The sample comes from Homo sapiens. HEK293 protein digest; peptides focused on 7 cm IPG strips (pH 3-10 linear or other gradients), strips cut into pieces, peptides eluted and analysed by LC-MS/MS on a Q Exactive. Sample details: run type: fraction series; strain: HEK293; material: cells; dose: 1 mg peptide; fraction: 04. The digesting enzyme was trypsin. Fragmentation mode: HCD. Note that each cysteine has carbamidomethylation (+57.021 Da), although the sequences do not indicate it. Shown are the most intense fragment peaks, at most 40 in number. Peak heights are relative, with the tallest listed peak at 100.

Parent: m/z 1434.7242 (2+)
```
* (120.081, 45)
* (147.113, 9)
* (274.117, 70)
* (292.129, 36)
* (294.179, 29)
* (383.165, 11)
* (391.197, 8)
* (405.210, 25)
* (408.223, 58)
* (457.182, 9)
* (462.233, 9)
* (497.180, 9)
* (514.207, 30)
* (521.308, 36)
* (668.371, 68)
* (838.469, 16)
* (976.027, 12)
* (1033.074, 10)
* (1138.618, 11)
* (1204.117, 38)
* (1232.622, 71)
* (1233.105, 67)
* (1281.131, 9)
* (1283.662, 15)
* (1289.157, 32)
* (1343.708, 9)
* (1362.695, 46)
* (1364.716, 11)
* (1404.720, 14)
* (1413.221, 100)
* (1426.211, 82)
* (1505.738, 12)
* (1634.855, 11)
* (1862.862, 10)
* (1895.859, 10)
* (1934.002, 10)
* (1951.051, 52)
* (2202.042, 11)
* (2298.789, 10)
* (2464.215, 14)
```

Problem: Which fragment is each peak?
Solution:
120.081 → imm(F)
147.113 → y1
274.117 → b2-18
292.129 → b2
294.179 → y2
391.197 → y3-17
405.210 → b3
408.223 → y3
457.182 → internal PGGNM
462.233 → b4
521.308 → y4
668.371 → y5
838.469 → y7
976.027 → y17^2
1138.618 → y10
1204.117 → y22^2
1232.622 → y23^2
1289.157 → y24^2
1362.695 → y25^2
1364.716 → y12
1426.211 → precursor-17^2
1934.002 → y17-17
1951.051 → y17
2464.215 → y23

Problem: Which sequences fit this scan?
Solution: [Carbamyl]-TFIGPGGNMPGYLRPETAQGIFLNFK
Reliability: 99%